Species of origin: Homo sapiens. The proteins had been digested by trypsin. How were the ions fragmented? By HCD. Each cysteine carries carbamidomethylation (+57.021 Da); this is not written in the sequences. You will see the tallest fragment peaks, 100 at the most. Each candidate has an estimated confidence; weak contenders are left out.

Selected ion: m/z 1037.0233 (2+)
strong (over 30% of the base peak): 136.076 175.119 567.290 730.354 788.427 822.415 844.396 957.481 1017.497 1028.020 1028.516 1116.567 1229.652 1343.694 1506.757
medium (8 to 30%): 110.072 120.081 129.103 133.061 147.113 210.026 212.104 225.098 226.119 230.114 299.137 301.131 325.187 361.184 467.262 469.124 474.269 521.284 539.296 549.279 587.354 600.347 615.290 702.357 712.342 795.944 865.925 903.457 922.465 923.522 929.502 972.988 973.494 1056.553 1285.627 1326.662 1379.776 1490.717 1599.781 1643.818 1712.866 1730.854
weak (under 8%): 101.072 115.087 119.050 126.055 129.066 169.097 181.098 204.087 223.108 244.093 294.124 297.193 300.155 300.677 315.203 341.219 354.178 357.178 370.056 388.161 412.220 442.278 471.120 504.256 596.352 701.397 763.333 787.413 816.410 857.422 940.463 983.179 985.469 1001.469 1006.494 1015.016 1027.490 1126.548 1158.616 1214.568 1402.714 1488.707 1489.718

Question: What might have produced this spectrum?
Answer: GATLSHYNIVNN(deam)SNILGER
Est. probability: 0.99
Alternative assignments: none close

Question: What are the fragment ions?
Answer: 175.119 y1, 361.184 y3, 474.269 y4, 587.354 y5, 701.397 y6, 788.427 y7, 903.457 y8, 1017.497 y9, 1116.567 y10, 1229.652 y11, 1343.694 y12, 1506.757 y13, 1643.818 y14, 822.415 y14²⁺, 1730.854 y15, 865.925 y15²⁺, 922.465 y16²⁺, 972.988 y17²⁺, 129.066 b2, 230.114 b3, 567.290 b6, 730.354 b7, 844.396 b8, 957.481 b9, 1056.553 b10, 1285.627 b12, 1599.781 b15, 1712.866 b16, 1326.662 y12-NH3, 857.422 y15-NH3²⁺, 212.104 b3-H2O, 325.187 b4-H2O, 412.220 b5-H2O, 549.279 b6-H2O, 712.342 b7-H2O, 940.463 b9-NH3, 101.072 a2, 539.296 a6, 702.357 a7, 1028.020 prec-H2O²⁺, 1028.516 prec-NH3²⁺, 225.098 internal SH, 300.155 internal LGE, 301.131 internal HY, 341.219 internal NIL, 388.161 internal SHY, 110.072 immonium H, 136.076 immonium Y, 973.494 y17²⁺+i

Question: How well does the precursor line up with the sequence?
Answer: +1.6 ppm, based on a calculated m/z of 1037.0216.